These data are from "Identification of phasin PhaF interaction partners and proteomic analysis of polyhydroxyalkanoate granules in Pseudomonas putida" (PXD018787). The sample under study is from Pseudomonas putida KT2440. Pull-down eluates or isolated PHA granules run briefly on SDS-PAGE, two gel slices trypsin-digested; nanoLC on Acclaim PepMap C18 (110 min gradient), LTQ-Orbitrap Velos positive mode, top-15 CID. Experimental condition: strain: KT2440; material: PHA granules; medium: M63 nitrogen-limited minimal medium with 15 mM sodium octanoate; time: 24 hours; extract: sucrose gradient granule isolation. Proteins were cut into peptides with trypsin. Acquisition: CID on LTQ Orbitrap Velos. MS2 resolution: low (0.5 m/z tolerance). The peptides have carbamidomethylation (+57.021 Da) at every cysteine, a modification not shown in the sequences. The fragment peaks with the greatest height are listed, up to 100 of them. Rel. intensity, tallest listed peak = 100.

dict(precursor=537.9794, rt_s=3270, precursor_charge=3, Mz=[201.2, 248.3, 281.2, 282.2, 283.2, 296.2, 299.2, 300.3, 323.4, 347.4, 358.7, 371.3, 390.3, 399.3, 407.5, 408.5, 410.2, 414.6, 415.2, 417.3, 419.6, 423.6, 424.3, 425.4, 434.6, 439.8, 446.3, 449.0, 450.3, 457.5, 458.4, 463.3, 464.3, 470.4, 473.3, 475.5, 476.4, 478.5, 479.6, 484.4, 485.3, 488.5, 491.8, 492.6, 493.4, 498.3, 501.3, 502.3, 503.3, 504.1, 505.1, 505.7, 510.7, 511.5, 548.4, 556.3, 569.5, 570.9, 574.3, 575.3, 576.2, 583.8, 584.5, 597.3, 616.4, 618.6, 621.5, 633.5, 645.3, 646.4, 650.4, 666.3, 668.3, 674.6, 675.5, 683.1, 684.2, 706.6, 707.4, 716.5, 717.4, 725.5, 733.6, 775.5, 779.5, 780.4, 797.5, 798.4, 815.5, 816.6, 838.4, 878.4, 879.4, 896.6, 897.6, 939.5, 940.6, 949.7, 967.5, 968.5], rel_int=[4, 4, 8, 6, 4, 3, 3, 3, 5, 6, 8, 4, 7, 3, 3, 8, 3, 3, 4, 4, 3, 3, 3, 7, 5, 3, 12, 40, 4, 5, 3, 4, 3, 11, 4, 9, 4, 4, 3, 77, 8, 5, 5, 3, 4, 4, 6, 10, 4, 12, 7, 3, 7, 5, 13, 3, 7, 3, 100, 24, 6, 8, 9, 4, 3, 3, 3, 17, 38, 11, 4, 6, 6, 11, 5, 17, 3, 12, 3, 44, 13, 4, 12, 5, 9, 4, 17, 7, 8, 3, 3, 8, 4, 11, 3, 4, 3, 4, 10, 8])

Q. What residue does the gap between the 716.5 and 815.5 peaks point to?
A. Measured gap 99.0 versus residue mass 99.1: a match to valine (V).

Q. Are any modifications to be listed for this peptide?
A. Negative.

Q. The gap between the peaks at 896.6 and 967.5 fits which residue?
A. The residue mass of alanine (A) is 71.0, which matches the gap of 70.9.

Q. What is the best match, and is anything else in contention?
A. VTIGPESIVAAGAVVTK
Estimated confidence: 99%
Other contenders: -

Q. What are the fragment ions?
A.
- 201.2: b2
- 248.3: y2
- 347.4: y3
- 358.7: y8++
- 371.3: b4
- 408.5: y9++
- 446.3: y4
- 449.0: b9++
- 475.5: b10-H2O++
- 484.4: b10++
- 548.4: b12++
- 574.3: y6
- 575.3: y6 13C
- 597.3: b6
- 633.5: b14++
- 645.3: y7
- 646.4: y7 13C
- 683.1: b15++
- 706.6: y15++
- 716.5: y8
- 717.4: y8 13C
- 733.6: b16++
- 779.5: b8-H2O
- 780.4: b8-H2O 13C
- 797.5: b8
- 798.4: b8 13C
- 815.5: y9
- 816.6: y9 13C
- 878.4: b9-H2O
- 879.4: b9-H2O 13C
- 896.6: b9
- 897.6: b9 13C
- 967.5: b10
- 968.5: b10 13C

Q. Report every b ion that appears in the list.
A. b2, b4, b6, b8, b9, b10, b12, b14, b15 and b16.

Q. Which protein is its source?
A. Transferase (PP_3134, Q88I67), residues 149 to 165.